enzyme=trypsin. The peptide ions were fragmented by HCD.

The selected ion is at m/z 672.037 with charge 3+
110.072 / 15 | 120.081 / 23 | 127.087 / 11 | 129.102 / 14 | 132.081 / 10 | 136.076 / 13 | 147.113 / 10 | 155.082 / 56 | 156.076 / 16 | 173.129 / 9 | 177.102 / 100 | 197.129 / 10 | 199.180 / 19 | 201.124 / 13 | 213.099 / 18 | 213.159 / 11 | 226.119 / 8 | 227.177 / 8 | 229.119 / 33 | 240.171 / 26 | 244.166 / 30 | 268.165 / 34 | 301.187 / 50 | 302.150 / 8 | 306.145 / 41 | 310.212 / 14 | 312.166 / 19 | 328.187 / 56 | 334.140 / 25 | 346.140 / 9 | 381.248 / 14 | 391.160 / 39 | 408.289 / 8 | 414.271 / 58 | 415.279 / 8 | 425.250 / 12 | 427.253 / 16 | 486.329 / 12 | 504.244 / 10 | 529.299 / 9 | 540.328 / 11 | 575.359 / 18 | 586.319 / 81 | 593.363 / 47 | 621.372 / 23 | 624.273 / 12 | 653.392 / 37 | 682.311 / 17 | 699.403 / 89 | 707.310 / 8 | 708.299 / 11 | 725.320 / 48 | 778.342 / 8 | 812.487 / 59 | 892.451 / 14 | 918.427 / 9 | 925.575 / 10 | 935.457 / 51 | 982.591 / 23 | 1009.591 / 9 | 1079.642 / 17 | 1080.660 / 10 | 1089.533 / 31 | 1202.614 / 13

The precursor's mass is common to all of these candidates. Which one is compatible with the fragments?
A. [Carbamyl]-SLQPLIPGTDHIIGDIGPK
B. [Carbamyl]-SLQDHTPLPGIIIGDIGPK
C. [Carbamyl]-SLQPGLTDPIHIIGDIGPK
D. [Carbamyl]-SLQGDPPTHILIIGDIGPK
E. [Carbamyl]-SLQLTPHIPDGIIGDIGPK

B.

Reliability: very strong
Interpreted peaks: y7 at 699.403; y6 at 586.319; y8 at 812.487; y4 at 414.271; internal-PG at 155.082; b8 at 935.457; y3 at 301.187; b6 at 725.320; internal-LPG at 268.165; internal-DI at 229.119; b10 at 1089.533; y2 at 244.166; y10 at 982.591; internal-II-CO at 199.180; y11 at 1079.642; imm. H at 110.072; y1-H2O at 129.102; internal-LPGI at 381.248; internal-DI-CO at 201.124; b11 at 1202.614; b5 at 624.273; b6-NH3 at 708.299; internal-PG-CO at 127.087; y11²⁺ at 540.328; y1 at 147.113; y9 at 925.575; b8-NH3 at 918.427; y5 at 529.299; internal-II at 227.177; b2-H2O at 226.119; b6-H2O at 707.310